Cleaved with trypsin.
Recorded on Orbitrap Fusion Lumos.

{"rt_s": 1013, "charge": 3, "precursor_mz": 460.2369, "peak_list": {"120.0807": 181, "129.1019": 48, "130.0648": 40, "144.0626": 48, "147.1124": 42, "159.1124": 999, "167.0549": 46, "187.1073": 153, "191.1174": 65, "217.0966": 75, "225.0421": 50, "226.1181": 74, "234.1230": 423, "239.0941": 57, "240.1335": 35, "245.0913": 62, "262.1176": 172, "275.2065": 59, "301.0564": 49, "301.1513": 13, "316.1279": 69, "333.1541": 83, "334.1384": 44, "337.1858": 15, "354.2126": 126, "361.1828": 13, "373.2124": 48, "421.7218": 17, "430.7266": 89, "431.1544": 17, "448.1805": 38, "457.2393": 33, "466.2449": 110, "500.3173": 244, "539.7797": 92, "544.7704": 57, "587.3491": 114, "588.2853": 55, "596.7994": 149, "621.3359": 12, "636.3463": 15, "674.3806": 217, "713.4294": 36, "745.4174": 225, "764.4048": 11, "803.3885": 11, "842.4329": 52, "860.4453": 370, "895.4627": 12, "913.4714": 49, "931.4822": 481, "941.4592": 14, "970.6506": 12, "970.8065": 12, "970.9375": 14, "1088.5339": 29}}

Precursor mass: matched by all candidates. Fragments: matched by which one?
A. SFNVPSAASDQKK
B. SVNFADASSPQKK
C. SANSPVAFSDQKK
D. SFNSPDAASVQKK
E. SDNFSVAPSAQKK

The answer is B. Per candidate, the matched b and y ions number 4 for A, 15 for B, 2 for C, 2 for D and 2 for E.

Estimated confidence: 0.99
Peak annotations: immonium F (120.0807); y1-H2O (129.1019); y1 (147.1124); a2 (159.1124); b2 (187.1073); int(PQ) (226.1181); int(NF-CO) (234.1230); int(NF) (262.1176); y2 (275.2065); b3 (301.1513); int(NFA) (333.1541); int(FAD) (334.1384); int(PQK) (354.2126); y7²⁺ (373.2124); y8-H2O²⁺ (421.7218); y8²⁺ (430.7266); int(NFAD) (448.1805); y9-H2O²⁺ (457.2393); y9²⁺ (466.2449); y4 (500.3173); y10²⁺ (539.7797); y5 (587.3491); y11-NH3²⁺ (588.2853); y11²⁺ (596.7994); y6 (674.3806); y7 (745.4174); y8-H2O (842.4329); y8 (860.4453); y9-H2O (913.4714); y9 (931.4822)